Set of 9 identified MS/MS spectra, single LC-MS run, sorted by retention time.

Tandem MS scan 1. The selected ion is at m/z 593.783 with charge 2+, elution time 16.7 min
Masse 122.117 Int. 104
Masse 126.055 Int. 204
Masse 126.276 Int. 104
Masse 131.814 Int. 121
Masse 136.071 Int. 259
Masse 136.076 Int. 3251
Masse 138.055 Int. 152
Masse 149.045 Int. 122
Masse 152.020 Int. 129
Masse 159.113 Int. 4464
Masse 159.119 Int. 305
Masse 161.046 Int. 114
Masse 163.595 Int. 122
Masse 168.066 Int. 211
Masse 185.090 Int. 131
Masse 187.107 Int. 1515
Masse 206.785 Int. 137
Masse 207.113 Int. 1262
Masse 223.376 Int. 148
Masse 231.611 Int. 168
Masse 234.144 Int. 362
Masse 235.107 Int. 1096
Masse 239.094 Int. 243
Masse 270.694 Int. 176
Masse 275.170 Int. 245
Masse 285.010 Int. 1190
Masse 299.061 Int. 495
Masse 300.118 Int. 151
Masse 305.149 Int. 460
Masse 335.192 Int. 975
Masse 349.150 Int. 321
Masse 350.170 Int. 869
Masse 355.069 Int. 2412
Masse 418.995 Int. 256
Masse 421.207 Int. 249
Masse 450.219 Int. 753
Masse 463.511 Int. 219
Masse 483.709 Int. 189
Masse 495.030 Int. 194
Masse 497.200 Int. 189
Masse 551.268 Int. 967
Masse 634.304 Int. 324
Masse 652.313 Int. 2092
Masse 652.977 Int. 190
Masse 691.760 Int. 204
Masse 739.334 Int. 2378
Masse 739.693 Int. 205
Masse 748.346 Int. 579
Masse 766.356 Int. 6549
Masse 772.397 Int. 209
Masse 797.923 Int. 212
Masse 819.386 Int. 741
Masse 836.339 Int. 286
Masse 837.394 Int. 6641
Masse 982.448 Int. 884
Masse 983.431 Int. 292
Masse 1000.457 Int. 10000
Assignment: SVYANTTDTSK
Conf.: 99%
Monoisotopic mass: 1185.5513 Da
Share of listed intensity explained: 78%
Residues the ladder does not order: S1-V2, S10-K11
Fragment matches: 1000.46: y9 | 837.39: y8 | 766.36: y7 | 159.11: a2 | 136.08: immonium Y | 652.31: y6 | 187.11: b2 | 207.11: YA-CO internal | 235.11: YA internal | 335.19: y3 | 551.27: y5 | 982.45: y9-H2O | 350.17: b3 | 450.22: y4 | 819.39: y8-H2O | 748.35: y7-H2O | 234.14: y2 | 634.30: y6-H2O | 349.15: YAN internal | 983.43: y9-NH3 | 421.21: b4

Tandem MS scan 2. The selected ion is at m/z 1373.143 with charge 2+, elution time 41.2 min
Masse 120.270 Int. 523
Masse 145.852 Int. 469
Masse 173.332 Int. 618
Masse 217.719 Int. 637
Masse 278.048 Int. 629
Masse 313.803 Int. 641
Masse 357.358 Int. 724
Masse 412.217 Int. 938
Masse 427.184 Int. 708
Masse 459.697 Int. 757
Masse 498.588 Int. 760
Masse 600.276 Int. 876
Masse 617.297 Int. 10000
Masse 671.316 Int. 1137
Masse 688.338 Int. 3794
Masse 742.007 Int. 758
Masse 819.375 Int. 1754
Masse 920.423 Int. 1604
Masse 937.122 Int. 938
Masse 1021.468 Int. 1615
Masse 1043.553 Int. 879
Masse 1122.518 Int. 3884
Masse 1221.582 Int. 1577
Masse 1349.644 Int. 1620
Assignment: TGGLGASYSTSSNNVQVTTTMAPSSNGR
Conf.: 90%
Monoisotopic mass: 2744.2671 Da
Share of listed intensity explained: 71%
Residues the ladder does not order: T1-V15, P23-R28
Fragment matches: 617.30: y6 | 1122.52: y11 | 688.34: y7 | 819.38: y8 | 1349.64: y13 | 1021.47: y10 | 920.42: y9 | 1221.58: y12 | 600.28: y6-NH3

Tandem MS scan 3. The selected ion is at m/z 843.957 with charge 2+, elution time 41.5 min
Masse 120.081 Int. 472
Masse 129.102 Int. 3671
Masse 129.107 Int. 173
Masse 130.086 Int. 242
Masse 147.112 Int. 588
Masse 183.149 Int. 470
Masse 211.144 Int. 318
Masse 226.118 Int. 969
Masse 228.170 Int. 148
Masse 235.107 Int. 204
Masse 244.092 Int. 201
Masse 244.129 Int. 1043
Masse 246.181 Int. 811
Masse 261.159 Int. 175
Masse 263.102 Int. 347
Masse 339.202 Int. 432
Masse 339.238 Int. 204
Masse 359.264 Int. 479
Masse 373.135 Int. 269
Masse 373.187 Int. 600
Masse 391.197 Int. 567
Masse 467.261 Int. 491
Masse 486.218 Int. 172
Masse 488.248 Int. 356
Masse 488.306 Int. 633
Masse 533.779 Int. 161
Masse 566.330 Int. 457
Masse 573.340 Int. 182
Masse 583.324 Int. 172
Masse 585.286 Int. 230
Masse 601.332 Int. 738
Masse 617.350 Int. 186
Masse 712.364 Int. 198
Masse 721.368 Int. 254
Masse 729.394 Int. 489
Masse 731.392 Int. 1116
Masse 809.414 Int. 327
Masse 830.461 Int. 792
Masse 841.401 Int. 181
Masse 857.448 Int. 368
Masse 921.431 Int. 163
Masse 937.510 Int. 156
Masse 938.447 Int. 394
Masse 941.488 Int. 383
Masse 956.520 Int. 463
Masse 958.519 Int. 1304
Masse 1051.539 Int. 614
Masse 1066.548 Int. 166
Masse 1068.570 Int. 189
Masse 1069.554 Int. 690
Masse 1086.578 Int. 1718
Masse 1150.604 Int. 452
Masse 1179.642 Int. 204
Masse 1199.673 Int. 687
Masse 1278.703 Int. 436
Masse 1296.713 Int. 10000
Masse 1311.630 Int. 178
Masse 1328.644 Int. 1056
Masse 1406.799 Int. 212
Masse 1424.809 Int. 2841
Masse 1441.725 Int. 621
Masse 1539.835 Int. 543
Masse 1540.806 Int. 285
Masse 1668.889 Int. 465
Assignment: FDKPIQQVNEELVK
Conf.: 99%
Monoisotopic mass: 1685.8988 Da
Share of listed intensity explained: 87%
Residues the ladder does not order: none
Fragment matches: 1296.71: y11 | 129.10: y1-H2O | 1424.81: y12 | 1086.58: y9 | 958.52: y8 | 731.39: y6 | 1328.64: b11 | 244.13: DK internal | 246.18: y2 | 830.46: y7 | 601.33: b5 | 1069.55: y9-NH3 | 488.31: y4 | 1441.73: b12 | 373.19: b3-H2O | 147.11: y1 | 391.20: b3 | 1539.84: y13 | 467.26: PIQQ internal | 729.39: b6 | 359.26: y3 | 120.08: immonium F | 183.15: PI-CO internal | 956.52: b8 | 566.33: PIQQV internal | 1278.70: y11-H2O | 339.20: PIQ internal | 941.49: y8-NH3 | 857.45: b7 | 488.25: b4 | 263.10: b2 | 211.14: PI internal | 1540.81: b13 | 373.14: NEE internal | 721.37: b12 2+ | 130.09: y1-NH3 | 1406.80: y12-H2O | 339.24: KPI internal | 235.11: a2 | 244.09: NE internal | 712.36: b6-NH3 | 1068.57: y9-H2O | 617.35: y5 | 573.34: a5 | 1311.63: b11-NH3 | 583.32: b5-H2O | 486.22: NEEL internal | 228.17: y2-H2O

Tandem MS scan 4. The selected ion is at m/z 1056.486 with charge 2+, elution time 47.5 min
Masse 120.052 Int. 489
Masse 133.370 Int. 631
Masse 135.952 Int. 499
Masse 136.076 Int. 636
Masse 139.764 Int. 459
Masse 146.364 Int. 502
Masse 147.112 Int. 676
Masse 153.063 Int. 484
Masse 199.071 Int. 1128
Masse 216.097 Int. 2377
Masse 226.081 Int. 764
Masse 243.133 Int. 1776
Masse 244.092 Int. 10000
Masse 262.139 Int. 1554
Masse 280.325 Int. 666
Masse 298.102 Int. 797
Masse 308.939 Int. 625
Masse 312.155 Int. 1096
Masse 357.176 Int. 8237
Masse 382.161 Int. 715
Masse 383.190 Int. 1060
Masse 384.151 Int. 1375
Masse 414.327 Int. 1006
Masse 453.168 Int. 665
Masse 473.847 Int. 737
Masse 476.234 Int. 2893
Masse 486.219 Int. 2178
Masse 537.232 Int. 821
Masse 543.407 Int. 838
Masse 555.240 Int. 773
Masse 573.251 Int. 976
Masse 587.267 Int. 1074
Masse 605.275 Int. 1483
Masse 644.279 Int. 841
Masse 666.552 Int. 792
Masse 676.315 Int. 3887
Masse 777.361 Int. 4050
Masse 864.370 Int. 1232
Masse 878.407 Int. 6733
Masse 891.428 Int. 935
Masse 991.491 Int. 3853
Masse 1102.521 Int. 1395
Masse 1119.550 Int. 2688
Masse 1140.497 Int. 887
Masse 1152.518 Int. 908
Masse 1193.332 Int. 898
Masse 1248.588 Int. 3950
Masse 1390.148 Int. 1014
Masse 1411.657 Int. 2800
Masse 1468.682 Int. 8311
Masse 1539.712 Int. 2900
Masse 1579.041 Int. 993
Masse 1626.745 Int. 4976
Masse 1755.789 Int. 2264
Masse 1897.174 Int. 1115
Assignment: NEIESAGYEQLTTAEDVDK
Conf.: 99%
Monoisotopic mass: 2110.9542 Da
Share of listed intensity explained: 79%
Residues the ladder does not order: N1-E2, D16-V17
Fragment matches: 244.09: b2 | 1468.68: y13 | 357.18: b3 | 878.41: y8 | 1626.75: y15 | 777.36: y7 | 1248.59: y11 | 676.32: y6 | 991.49: y9 | 1539.71: y14 | 476.23: y4 | 1411.66: y12 | 1119.55: y10 | 216.10: a2 | 1755.79: y16 | 486.22: b4 | 243.13: EI internal | 262.14: y2 | 605.28: y5 | 1102.52: y10-NH3 | 864.37: b8 | 587.27: y5-H2O | 573.25: b5 | 555.24: b5-H2O | 226.08: b2-H2O | 147.11: y1 | 136.08: immonium Y

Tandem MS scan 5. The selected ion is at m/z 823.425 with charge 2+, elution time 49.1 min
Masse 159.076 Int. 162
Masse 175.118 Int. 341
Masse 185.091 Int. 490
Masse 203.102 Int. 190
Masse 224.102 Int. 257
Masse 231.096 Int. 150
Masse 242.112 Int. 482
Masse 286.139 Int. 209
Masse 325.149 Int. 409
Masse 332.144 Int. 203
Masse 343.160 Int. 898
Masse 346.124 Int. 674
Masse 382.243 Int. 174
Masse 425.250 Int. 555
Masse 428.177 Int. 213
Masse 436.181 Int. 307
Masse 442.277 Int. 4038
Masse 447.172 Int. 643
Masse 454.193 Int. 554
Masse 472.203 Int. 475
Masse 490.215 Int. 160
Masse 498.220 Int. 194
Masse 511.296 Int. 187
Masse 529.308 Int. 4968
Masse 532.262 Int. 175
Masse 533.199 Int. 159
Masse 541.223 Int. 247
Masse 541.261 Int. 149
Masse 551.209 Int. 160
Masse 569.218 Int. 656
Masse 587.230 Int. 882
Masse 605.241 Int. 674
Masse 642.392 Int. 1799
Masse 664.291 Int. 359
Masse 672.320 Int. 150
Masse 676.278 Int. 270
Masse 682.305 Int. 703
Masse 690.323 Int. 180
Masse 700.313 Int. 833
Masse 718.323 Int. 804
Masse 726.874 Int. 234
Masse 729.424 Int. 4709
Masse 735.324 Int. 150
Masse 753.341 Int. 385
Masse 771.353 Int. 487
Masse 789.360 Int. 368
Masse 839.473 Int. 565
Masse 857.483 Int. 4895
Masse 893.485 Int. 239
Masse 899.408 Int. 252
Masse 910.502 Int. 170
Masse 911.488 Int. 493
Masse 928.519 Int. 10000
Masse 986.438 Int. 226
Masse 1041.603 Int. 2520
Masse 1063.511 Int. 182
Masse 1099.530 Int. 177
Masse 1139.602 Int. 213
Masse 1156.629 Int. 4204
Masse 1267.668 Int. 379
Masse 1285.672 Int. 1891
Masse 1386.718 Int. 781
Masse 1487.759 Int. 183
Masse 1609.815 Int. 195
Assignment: GTTTEDIAQSISPGLR
Conf.: 99%
Monoisotopic mass: 1644.8319 Da
Share of listed intensity explained: 88%
Residues the ladder does not order: G1-T2, P13-L15
Fragment matches: 928.52: y9 | 529.31: y5 | 857.48: y8 | 729.42: y7 | 1156.63: y11 | 442.28: y4 | 1041.60: y10 | 1285.67: y12 | 642.39: y6 | 343.16: b4-H2O | 587.23: b6-H2O | 700.31: b7-H2O | 718.32: b7 | 1386.72: y13 | 605.24: b6 | 346.12: TED internal | 447.17: TTED internal | 839.47: y8-H2O | 425.25: y4-NH3 | 911.49: y9-NH3 | 185.09: SP internal | 771.35: b8-H2O | 242.11: b3-H2O | 472.20: b5-H2O | 1267.67: y12-H2O | 789.36: b8 | 175.12: y1 | 899.41: b9-H2O | 986.44: b10-H2O | 1139.60: y11-NH3 | 332.14: TTE internal | 203.10: TT internal | 511.30: y5-H2O | 1487.76: y14 | 1099.53: b11-H2O | 910.50: y9-H2O | 159.08: b2 | 490.22: b5 | 231.10: TE internal

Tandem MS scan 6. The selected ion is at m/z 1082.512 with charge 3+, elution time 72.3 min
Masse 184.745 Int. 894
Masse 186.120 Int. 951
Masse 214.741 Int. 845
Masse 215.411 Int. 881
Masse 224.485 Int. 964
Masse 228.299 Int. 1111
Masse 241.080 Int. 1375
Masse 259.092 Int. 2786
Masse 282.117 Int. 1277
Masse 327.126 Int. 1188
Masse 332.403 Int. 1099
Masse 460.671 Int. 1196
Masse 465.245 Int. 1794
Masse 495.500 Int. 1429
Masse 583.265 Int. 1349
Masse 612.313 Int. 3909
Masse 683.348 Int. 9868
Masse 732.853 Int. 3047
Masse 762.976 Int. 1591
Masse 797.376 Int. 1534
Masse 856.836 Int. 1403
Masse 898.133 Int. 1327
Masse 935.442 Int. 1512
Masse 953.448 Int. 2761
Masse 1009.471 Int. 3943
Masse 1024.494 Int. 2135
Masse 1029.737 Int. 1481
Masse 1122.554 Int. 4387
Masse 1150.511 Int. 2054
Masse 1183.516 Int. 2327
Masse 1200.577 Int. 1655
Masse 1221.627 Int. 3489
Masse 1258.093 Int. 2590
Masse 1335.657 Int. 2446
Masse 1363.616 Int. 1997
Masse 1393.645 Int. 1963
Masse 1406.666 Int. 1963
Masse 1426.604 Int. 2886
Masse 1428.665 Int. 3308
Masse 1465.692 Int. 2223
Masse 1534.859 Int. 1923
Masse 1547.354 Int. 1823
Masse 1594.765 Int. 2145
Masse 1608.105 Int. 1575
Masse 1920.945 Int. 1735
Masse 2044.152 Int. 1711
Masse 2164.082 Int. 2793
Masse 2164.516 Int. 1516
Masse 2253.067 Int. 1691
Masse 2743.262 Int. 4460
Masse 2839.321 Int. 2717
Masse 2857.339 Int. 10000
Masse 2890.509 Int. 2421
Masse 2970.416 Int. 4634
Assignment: HIDVFAPNDIVNEELINNDHVDDNLIEE
Conf.: 90%
Monoisotopic mass: 3244.5160 Da
Share of listed intensity explained: 43%
Residues the ladder does not order: H1-V4, P7-D9, D19-N24, I26-E28
Fragment matches: 683.35: b6 | 2743.26: b24 | 1122.55: b10 | 1009.47: b9 | 612.31: b5 | 1221.63: b11 | 1428.67: b25 2+ | 732.85: b13 2+ | 1426.60: y12 | 259.09: y2-H2O | 2839.32: b25-NH3 | 1335.66: b12 | 1024.49: b18 2+ | 1363.62: b24-NH3 2+ | 465.25: b4 | 797.38: b14 2+

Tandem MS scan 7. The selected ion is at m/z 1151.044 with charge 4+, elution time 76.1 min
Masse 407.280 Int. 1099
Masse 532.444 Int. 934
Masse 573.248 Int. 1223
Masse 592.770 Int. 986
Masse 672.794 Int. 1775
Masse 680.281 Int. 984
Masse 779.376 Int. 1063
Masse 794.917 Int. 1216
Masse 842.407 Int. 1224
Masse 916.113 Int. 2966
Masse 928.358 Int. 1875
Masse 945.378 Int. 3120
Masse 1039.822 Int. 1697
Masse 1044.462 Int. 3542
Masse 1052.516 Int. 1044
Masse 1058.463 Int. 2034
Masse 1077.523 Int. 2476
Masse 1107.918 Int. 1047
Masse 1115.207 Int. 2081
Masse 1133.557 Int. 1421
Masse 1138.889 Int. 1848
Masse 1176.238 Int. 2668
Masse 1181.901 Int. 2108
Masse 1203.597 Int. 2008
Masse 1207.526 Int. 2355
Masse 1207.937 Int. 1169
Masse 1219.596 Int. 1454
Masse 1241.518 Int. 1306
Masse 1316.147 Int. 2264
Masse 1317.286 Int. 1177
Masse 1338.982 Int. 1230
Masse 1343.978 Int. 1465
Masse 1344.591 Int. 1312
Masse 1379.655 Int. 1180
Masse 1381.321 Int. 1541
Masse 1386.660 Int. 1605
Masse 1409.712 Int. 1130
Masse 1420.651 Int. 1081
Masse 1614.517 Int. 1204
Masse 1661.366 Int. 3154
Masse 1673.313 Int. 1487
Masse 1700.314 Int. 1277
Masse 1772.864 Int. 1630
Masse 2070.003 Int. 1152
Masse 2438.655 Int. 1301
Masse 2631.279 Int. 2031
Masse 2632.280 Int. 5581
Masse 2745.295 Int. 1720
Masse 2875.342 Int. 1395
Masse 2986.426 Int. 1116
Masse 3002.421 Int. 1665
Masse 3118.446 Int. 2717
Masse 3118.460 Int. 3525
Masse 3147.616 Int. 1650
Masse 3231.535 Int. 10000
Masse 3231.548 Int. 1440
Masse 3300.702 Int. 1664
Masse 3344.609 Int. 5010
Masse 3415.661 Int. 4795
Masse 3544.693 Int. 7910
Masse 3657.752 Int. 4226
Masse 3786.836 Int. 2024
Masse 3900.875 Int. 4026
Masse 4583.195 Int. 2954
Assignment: LSDEQENEIEALLDQENPELPRPVGNDIVHYSDYFEGAQK
Conf.: 90%
Monoisotopic mass: 4600.1518 Da
Share of listed intensity explained: 33%
Residues the ladder does not order: L1-Q5, E6-E8, Q15-E16, P18-V29, S32-D33, Y34-K40
Fragment matches: 2632.28: y23 M+1 | 1044.46: y9 | 945.38: b8 | 1077.52: y28 3+ | 1207.53: y10 | 1316.15: y23 2+ | 1181.90: y31 3+ | 1115.21: y29 3+ | 1058.46: b9 | 2631.28: y23 | 928.36: b8-NH3 | 1138.89: y30 3+ | 672.79: y11 2+ | 2745.30: y24 | 1039.82: y27 3+ | 3002.42: y26 | 1219.60: y32 3+ | 1344.59: y11 | 1241.52: b11-NH3 | 842.41: y7 | 573.25: b5 | 2070.00: y36-H2O 2+

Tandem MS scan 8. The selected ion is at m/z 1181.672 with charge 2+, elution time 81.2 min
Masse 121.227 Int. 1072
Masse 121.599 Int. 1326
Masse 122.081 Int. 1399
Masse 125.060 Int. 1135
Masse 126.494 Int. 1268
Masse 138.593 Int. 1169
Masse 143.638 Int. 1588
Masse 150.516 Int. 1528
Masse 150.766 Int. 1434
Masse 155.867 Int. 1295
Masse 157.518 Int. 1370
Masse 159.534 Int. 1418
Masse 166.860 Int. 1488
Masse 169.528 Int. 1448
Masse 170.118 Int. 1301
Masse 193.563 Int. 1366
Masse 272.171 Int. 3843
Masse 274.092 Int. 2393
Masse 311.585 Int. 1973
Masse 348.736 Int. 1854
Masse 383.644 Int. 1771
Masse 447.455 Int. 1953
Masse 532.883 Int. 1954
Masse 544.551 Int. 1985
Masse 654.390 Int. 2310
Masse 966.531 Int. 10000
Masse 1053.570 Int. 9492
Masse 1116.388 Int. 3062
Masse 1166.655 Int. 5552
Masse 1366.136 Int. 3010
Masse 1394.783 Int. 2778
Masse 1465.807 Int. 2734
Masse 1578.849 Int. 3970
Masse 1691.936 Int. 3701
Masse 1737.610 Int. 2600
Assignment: LTTELLLNANLLSPEQIVQPR
Conf.: 90%
Monoisotopic mass: 2361.3268 Da
Share of listed intensity explained: 41%
Residues the ladder does not order: L1-L6, N8-L11, P14-Q19, P20-R21
Fragment matches: 966.53: y8 | 1053.57: y9 | 1166.66: y10 | 1578.85: y14 | 272.17: y2 | 1691.94: y15

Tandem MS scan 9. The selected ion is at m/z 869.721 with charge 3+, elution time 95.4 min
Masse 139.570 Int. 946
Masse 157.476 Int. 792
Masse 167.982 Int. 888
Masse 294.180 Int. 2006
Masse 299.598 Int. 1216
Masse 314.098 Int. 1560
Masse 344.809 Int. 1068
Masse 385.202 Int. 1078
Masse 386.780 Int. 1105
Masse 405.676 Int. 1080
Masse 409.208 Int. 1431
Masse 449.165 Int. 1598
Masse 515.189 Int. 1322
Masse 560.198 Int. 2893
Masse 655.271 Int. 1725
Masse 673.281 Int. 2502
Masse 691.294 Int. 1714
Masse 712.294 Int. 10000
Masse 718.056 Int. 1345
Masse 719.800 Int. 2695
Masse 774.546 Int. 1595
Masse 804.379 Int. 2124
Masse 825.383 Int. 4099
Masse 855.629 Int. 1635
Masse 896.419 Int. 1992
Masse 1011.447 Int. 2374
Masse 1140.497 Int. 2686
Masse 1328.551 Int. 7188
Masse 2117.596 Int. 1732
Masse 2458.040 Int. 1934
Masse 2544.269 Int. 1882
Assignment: EDSYTILTDIQGMEDALGDMDFK
Conf.: 90%
Monoisotopic mass: 2606.1404 Da
Share of listed intensity explained: 61%
Residues the ladder does not order: E1-Q11, G12-M13, D19-M20, F22-K23
Fragment matches: 712.29: y6 | 1328.55: y12 | 825.38: y7 | 719.80: y13-H2O 2+ | 1140.50: y10 | 1011.45: y9 | 804.38: b7-H2O | 294.18: y2 | 896.42: y8 | 655.27: y5 | 691.29: b6-H2O | 314.10: b3-H2O | 409.21: y3

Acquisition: The sample was taken from Staphylococcus aureus. The study asks how host-mediated stress (acidic pH, neutrophils, murine abscesses) and antibiotic treatment promote antibiotic-tolerant persisters in Staphylococcus aureus. Proteomics of insoluble protein fractions was used to link protein aggregation with dormancy and regrowth. Sample details: extract: insoluble protein fraction, trypsin digest. Enzymatic digestion was performed using trypsin. Data were collected on Q Exactive.